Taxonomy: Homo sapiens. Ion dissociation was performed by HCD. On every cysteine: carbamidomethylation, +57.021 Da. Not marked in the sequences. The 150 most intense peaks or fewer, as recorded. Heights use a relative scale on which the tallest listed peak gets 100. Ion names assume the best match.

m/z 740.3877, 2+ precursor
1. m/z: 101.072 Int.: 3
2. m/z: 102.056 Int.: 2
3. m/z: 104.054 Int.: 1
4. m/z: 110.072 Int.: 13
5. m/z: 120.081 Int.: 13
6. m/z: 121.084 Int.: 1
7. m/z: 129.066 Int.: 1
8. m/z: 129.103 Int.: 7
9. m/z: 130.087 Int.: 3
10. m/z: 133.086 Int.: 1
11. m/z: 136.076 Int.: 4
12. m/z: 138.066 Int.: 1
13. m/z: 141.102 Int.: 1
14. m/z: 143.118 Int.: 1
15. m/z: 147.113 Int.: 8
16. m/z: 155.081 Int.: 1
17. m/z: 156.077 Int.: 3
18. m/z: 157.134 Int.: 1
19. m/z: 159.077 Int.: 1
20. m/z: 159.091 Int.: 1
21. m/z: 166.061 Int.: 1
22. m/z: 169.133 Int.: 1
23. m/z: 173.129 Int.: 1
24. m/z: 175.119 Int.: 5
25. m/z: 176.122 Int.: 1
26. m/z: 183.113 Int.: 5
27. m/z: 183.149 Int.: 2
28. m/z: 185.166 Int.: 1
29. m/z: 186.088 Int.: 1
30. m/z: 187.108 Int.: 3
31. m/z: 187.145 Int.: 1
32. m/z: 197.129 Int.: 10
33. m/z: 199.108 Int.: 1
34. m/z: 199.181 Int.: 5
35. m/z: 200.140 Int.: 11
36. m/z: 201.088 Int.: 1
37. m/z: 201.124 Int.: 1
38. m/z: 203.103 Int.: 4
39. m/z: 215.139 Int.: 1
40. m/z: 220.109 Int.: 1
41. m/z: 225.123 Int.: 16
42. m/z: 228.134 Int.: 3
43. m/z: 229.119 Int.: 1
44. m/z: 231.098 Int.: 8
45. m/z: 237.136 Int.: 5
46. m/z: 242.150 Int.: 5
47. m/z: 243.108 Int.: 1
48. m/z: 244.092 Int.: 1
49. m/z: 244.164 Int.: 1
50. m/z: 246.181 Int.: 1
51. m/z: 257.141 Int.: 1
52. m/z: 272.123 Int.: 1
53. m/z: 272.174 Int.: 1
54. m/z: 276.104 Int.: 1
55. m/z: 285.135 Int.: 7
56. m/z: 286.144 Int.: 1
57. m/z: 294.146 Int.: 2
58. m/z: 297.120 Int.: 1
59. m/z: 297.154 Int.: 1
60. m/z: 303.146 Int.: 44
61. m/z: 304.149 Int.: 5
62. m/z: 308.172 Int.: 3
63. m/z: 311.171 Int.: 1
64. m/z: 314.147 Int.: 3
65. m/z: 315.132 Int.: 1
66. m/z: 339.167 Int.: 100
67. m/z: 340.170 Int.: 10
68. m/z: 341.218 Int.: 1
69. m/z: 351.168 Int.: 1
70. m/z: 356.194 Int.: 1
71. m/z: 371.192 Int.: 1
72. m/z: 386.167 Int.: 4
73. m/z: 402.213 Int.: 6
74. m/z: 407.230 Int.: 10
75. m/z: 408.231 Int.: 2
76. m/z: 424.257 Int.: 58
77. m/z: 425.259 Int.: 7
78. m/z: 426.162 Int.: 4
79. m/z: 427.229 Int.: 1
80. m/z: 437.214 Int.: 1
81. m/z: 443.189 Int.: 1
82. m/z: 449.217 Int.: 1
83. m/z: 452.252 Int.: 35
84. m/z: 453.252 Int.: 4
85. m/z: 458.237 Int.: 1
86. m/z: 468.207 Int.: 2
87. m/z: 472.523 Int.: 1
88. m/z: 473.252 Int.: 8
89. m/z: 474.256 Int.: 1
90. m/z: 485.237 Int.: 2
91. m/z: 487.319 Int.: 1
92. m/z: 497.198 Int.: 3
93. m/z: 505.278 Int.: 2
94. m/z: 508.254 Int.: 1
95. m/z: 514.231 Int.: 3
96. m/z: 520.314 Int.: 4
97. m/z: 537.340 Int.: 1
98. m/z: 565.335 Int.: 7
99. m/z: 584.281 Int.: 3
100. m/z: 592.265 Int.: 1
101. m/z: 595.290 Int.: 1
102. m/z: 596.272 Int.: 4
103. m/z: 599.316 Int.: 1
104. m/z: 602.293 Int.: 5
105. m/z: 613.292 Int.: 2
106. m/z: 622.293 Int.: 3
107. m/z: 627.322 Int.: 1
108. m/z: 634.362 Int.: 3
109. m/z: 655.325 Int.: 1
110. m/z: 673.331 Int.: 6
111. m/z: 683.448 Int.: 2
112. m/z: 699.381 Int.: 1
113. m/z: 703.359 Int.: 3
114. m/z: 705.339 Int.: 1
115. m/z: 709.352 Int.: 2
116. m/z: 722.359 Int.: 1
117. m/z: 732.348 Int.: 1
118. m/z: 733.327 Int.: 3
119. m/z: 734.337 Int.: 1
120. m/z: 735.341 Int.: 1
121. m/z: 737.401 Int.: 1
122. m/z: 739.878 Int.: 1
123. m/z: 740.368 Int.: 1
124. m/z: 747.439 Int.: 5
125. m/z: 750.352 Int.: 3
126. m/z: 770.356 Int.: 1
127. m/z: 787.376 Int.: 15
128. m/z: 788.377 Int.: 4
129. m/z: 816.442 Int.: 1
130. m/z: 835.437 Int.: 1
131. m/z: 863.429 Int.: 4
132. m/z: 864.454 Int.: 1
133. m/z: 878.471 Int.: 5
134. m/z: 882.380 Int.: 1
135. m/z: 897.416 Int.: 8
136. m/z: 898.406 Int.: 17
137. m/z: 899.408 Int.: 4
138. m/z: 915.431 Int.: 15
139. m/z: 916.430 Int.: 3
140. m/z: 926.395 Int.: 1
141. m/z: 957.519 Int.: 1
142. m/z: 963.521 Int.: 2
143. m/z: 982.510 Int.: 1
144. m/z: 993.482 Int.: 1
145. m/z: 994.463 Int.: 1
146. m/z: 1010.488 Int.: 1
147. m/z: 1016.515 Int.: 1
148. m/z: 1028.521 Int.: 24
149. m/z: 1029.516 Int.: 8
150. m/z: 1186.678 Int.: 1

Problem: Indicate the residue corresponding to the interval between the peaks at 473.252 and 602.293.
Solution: gap=129.041; residue=glutamate (E); residue mass=129.043

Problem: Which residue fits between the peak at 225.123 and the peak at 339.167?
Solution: Subtraction gives 114.044, which matches the residue mass of asparagine (N) (114.043).

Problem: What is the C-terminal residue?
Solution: Phenylalanine (F).

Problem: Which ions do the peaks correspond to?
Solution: 303.15 (y2 +HF), 402.21 (y3 +V), 473.25 (y4 +A), 602.29 (y5 +E), 673.33 (y6 +A), 787.38 (y7 +N), 915.43 (y8 +Q), 1028.52 (y9 +I), 225.12 (b2 +[Gln->pyro-Glu]-QL), 339.17 (b3 +N), 452.25 (b4 +I), 565.34 (b5 +I), 878.47 (b8 +QNA), 285.14 (y2-H2O), 584.28 (y5-H2O), 655.33 (y6-H2O), 770.36 (y7-NH3), 897.42 (y8-H2O), 898.41 (y8-NH3), 449.22 (y8-H2O++), 197.13 (a2), 311.17 (a3), 424.26 (a4), 537.34 (a5), 186.09 (int NA), 200.14 (int LN-CO), 201.09 (int AE), 228.13 (int LN), 237.14 (int VH), 242.15 (int IQ), 243.11 (int QN), 272.12 (int AEA), 297.12 (int NAE-H2O), 308.17 (int AVH), 314.15 (int QNA), 315.13 (int NAE), 341.22 (int LNI), 356.19 (int IQN), 371.19 (int AEAV), 386.17 (int NAEA), 427.23 (int IQNA), 437.21 (int EAVH), 443.19 (int QNAE), 101.07 (imm Q), 102.06 (imm E), 110.07 (imm H), 120.08 (imm F), 121.08 (imm F isotope), 304.15 (y2 isotope), 340.17 (b3 isotope), 425.26 (a4 isotope), 453.25 (b4 isotope), 474.26 (y4 isotope), 788.38 (y7 isotope), 899.41 (y8-NH3 isotope), 916.43 (y8 isotope), 1029.52 (y9 isotope)

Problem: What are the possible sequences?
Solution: [Gln->pyro-Glu]-QLNIIQNAEAVHF
Confidence: 0.99

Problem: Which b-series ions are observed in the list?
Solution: b2, b3, b4, b5 and b8.

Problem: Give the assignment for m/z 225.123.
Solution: m/z 225.123: b2, the first 2 residues (QL), charge 1+.

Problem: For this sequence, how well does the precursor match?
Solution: The error is +6.1 ppm, given a calculated m/z of 740.3832.

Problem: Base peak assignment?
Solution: m/z 339.167 = b3; the first 3 residues (QLN), charge 1+.